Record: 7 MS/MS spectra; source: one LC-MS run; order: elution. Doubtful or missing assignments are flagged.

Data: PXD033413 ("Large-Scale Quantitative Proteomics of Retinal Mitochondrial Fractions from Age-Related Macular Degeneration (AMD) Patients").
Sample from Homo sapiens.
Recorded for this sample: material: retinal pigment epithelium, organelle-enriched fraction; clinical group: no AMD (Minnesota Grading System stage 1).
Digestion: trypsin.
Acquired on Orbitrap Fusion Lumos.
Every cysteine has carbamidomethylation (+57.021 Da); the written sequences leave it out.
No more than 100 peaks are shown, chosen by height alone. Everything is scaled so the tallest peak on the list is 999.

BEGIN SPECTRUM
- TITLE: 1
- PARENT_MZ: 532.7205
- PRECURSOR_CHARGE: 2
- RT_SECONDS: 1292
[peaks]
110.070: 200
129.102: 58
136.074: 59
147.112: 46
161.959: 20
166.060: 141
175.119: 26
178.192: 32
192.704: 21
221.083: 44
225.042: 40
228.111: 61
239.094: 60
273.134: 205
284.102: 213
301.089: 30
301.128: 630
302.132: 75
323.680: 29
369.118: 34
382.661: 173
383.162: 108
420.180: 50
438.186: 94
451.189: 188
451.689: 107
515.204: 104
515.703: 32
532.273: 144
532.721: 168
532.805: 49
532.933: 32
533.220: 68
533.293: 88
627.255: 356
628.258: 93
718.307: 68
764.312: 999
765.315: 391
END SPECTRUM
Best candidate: YHHYCT(+27.99)R
Est. probability: 90%
Precursor error: -2.8 ppm
Matched intensity: 75%
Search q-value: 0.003
Measured neutral mass: 1063.426 Da
Annotation: y5 = 764.312, b2 = 301.128, y5 iso1 = 765.315, y4 = 627.255, a2 = 273.134, imm. H = 110.070, y6 2+ = 451.189, y5 2+ = 382.661, parent 2+ = 532.721, y5 2+ iso1 = 383.162, y6 2+ iso1 = 451.689, b3 = 438.186, y4 iso1 = 628.258, b2 iso1 = 302.132, parent 2+ iso1 = 533.220, imm. Y = 136.074, b3-H2O = 420.180, y1 = 175.119

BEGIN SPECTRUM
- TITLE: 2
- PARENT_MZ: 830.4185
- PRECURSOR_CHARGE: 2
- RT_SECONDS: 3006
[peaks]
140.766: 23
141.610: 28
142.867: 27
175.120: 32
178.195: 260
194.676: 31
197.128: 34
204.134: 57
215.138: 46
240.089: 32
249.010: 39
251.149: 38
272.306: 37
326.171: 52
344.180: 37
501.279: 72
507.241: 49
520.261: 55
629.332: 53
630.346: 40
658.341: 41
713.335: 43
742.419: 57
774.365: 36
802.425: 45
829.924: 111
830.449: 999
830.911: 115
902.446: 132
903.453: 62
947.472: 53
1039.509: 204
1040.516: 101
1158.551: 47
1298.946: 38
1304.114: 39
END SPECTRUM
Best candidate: LTEYIHCLQPATGR via the M+1 peak
Est. probability: 99%
Matched intensity: 35%
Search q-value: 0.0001
Measured neutral mass: 1658.822 Da (M+1 peak)
Annotation: y9 = 1039.509, y8 = 902.446, y9 iso1 = 1040.516, y5 = 501.279, y8 iso1 = 903.453, y7 = 742.419, y9 2+ = 520.261, y6 = 629.332, b3-H2O = 326.171, b4 = 507.241, b9 = 1158.551, b2 = 215.138, y11 2+ = 658.341, internal-IH = 251.149, b3 = 344.180, b2-H2O = 197.128, y1 = 175.120

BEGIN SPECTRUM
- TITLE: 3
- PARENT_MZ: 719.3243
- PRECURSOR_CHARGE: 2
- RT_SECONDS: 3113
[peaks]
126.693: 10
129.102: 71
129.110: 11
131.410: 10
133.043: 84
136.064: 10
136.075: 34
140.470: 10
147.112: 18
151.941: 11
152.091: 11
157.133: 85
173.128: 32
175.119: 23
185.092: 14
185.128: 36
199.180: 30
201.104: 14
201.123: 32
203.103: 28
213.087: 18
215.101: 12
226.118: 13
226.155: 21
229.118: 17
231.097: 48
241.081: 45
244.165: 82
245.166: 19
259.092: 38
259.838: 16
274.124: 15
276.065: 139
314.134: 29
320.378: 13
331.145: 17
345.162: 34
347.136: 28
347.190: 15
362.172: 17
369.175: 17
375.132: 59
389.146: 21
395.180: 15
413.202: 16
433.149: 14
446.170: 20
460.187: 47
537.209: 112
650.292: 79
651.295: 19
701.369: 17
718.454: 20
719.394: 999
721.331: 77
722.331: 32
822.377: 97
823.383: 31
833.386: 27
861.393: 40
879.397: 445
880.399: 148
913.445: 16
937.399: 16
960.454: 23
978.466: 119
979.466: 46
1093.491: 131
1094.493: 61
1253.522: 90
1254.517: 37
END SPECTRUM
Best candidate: ALCDVGTAISCS(+27.99)R
Est. probability: 75%
Could also be: ALCDVGTAIS(+27.99)CSR (confidence 15%)
The fragments leave the site open.
Measured neutral mass: 1436.634 Da
Annotation under the best match: y8 = 879.397, y8 iso1 = 880.399, internal-CD = 276.065, y10 = 1093.491, y9 = 978.466, y4 = 537.209, y7 = 822.377, y11 = 1253.522, a2 = 157.133, imm. C(cam) = 133.043, y5 = 650.292, y6 = 721.331, y10 iso1 = 1094.493, internal-CDV = 375.132, b4 = 460.187, y9 iso1 = 979.466, y8-H2O = 861.393, y11 iso1 = 1254.517, b2 = 185.128, b3 = 345.162, internal-IS = 201.123, internal-IS-CO = 173.128, y6 iso1 = 722.331, y7 iso1 = 823.383, y9-H2O = 960.454, y1 = 175.119, internal-LCD = 389.146, y5 iso1 = 651.295, internal-LC = 274.124, y3-NH3 = 433.149, internal-DV = 215.101

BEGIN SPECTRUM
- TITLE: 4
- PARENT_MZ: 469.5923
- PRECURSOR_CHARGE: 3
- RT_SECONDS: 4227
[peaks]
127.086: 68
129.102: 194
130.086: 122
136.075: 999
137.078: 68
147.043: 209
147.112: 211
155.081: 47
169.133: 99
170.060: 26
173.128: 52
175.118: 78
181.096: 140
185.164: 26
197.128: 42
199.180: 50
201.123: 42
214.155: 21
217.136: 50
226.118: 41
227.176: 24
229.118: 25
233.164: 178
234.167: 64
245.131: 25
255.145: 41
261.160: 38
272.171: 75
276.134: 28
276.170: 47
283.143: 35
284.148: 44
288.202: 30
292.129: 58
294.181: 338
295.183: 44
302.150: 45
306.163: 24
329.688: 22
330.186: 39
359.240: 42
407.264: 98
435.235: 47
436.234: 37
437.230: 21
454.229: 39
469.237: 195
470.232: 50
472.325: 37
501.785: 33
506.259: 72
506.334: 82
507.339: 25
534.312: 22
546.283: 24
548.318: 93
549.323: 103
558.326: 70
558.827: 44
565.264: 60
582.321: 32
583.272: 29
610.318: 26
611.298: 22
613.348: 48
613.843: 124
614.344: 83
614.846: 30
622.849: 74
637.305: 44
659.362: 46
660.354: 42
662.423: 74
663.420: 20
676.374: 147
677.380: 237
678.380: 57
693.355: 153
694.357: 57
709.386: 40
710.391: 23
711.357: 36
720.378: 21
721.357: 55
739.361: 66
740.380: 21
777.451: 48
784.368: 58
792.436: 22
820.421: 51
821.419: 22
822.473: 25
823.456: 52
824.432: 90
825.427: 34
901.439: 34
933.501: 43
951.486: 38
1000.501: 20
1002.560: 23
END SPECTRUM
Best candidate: YQLD(-18.01)KDGVVLFK
Est. probability: 85%
Could also be: another sequence or form (confidence 15%)
Precursor error: -3.9 ppm
Matched intensity: 43%
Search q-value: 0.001
Measured neutral mass: 1405.755 Da
Annotation: imm. Y = 136.075, y2 = 294.181, y1 = 147.112, y1-H2O = 129.102, y11-NH3 2+ = 613.843, y1-NH3 = 130.086, y10-H2O 2+ = 549.323, y3 = 407.264, y11-NH3 2+ iso1 = 614.344, y4 = 506.334, y6 = 662.423, y10 2+ = 558.326, imm. Y iso1 = 137.078, b7-H2O = 784.368, b2 = 292.129, y11-H2O 2+ = 613.348, y7 = 777.451, y2-H2O = 276.170, y10 2+ iso1 = 558.827, y2 iso1 = 295.183, internal-LD(-18.01)KD = 454.229, b8 = 901.439, y9 2+ = 501.785, y11-NH3 2+ iso2 = 614.846, y4 iso1 = 507.339, y9 = 1002.560, b9 = 1000.501

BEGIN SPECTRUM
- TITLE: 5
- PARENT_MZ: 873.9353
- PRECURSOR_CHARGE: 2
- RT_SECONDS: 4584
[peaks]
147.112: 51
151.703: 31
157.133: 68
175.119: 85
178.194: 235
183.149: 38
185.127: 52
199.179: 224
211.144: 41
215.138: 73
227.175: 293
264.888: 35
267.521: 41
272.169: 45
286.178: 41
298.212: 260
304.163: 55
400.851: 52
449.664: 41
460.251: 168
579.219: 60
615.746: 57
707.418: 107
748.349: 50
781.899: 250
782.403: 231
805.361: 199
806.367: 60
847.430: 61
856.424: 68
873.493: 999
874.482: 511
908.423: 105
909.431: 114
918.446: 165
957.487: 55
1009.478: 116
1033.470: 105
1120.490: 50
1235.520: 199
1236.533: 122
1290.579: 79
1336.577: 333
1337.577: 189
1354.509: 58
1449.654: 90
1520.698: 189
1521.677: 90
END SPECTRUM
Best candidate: LLALTS(+27.99)SDLGCQPSRT
Est. probability: 85%
Could also be: another sequence or form (confidence 15%)
Precursor error: -3.3 ppm
Matched intensity: 43%
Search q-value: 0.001
Measured neutral mass: 1745.856 Da
Annotation: y12 = 1336.577, b2 = 227.175, b3 = 298.212, a2 = 199.179, y7 = 805.361, y11 = 1235.520, y14 = 1520.698, y12 iso1 = 1337.577, y4 = 460.251, y8 = 918.446, y11 iso1 = 1236.533, y9 = 1033.470, y13 = 1449.654, internal-LT = 215.138, internal-LA-CO = 157.133, y7 iso1 = 806.367, internal-LA = 185.127, internal-ALT = 286.178

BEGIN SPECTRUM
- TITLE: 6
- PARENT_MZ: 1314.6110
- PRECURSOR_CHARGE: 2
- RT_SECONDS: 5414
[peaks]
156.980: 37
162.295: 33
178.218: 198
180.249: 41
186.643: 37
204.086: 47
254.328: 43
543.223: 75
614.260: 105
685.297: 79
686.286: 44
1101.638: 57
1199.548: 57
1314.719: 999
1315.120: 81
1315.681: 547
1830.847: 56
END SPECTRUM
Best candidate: CSLQ(-17.03)AAAILDANDAHQTETSSSQVK
Est. probability: 35%
Could also be: another sequence or form (confidence 65%)
Measured neutral mass: 2627.207 Da
Annotation: b6 = 614.260, b7 = 685.297, b5 = 543.223, y17 = 1830.847

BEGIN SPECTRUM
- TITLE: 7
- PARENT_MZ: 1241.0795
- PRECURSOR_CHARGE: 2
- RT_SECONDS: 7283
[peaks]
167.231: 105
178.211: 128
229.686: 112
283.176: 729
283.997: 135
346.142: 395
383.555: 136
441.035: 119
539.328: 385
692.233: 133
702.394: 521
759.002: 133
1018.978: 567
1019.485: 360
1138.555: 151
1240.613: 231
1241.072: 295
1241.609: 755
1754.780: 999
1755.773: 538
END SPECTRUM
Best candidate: VDMVPGKPMCVESFSDYPPLGR
Est. probability: 90%
Precursor error: -3.8 ppm
Matched intensity: 71%
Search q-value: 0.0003
Measured neutral mass: 2480.144 Da
Annotation: y15 = 1754.780, internal-PGK = 283.176, y18 2+ = 1018.978, y15 iso1 = 1755.773, y6 = 702.394, b3 = 346.142, y5 = 539.328, y18 2+ iso1 = 1019.485, parent 2+ = 1241.072, y10 = 1138.555